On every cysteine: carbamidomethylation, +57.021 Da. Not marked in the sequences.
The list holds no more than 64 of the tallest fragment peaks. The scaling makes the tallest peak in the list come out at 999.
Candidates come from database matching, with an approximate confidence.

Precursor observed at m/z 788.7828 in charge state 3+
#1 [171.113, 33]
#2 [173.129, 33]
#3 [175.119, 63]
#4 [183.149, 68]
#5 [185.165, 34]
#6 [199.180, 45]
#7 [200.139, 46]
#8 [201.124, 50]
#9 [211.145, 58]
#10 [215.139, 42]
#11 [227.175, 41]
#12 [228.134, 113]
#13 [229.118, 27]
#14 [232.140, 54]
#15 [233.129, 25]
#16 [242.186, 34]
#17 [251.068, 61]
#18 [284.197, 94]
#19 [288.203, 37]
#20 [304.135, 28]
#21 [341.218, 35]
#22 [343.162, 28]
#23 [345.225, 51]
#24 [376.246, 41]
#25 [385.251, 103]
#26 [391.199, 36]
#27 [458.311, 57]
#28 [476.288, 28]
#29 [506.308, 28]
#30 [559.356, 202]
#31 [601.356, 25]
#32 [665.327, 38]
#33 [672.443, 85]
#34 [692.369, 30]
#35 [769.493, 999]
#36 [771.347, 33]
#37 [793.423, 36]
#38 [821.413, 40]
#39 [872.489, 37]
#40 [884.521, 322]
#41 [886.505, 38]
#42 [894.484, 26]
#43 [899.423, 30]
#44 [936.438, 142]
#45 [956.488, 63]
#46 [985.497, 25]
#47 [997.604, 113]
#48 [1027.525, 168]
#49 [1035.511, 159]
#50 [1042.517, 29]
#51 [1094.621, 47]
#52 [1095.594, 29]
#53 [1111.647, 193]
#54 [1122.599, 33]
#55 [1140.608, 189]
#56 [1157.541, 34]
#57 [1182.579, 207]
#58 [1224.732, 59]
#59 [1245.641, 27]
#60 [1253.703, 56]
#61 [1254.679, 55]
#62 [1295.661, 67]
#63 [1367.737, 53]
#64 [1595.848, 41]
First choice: LKFSPYGYALLNLDPLTLIGR, probability 99%
Modifications: none; Share of listed intensity explained: 75%; Backbone bonds with an ion: 16 of 20; From protein: Lipoxygenase domain-containing protein (PMEA_00015756, A0AAU9X1T8); Position in protein: 12-32; Order not fixed by the main ion series: L1-K2, F3-S4, P5-G7
Peaks accounted for:
171.113,internal IG
175.119,y1
183.149,internal PL-CO
199.180,internal LL-CO
200.139,internal LN-CO
201.124,internal LD-CO
211.145,internal PL
215.139,internal LT
227.175,internal LL
228.134,internal LN
229.118,internal LD
232.140,y2
242.186,b2
284.197,internal LIG
341.218,internal LLN
343.162,internal NLD
345.225,y3
376.246,y7-H2O(2+)
385.251,y7(2+)
458.311,y4
476.288,b4
559.356,y5
665.327,internal PYGYAL
672.443,y6
769.493,y7
793.423,b7
884.521,y8
894.484,b16-H2O(2+)
956.488,b8
997.604,y9
1027.525,b9
1094.621,y10-NH3
1111.647,y10
1122.599,b10-H2O
1140.608,b10
1224.732,y11
1253.703,b11
1367.737,b12
1595.848,b14

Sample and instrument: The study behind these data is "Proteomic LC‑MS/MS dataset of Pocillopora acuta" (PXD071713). Species of origin: Pocillopora acuta. Experimental condition: material: whole larvae (pool of 10); time: planula larva. Digestion: trypsin. These are HCD spectra acquired on Q Exactive HF.